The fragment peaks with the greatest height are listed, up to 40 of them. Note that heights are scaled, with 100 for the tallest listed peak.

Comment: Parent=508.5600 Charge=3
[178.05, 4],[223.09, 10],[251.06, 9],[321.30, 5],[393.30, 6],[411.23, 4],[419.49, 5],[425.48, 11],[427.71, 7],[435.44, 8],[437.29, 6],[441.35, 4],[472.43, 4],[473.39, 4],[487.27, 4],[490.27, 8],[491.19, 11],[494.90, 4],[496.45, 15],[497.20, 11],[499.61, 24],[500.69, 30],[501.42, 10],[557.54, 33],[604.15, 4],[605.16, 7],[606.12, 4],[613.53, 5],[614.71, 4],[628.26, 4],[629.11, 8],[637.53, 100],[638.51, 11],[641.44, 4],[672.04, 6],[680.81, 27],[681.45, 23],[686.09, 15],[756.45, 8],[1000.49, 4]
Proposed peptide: YSC(cam)IMIDEAHER
Conf.: near certain, 99%
Modified residues: carbamidomethylation on C3
Molecular formula: C63H98N18O22S2
Precursor mass error: +2.4 ppm
Matched intensity: 56%
Bond coverage: 8 of 11
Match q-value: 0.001
Interpreted peaks:
- y3, 441.35
- y5, 641.44
- y5 2+, 321.30
- y6, 756.45
- y7 2+, 435.44
- y8, 1000.49
- y8 2+, 500.69
- y9 2+, 557.54
- y10 2+, 637.53
- y10 3+, 425.48
- y11 2+, 680.81
- b2, 251.06
- b3, 411.23
- y10-H2O 2+, 628.26
- a2, 223.09

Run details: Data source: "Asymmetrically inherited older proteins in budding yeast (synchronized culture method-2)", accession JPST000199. The biological material was derived from Saccharomyces cerevisiae. The sample: run type: fraction series; material: mother cells; time: one synchronized cell cycle from virgin G1 cells; fraction: 5. The digesting enzyme was trypsin. The experiment used LTQ Orbitrap as its mass spectrometer. Fragments were measured at unit resolution, so match them within 0.5 m/z.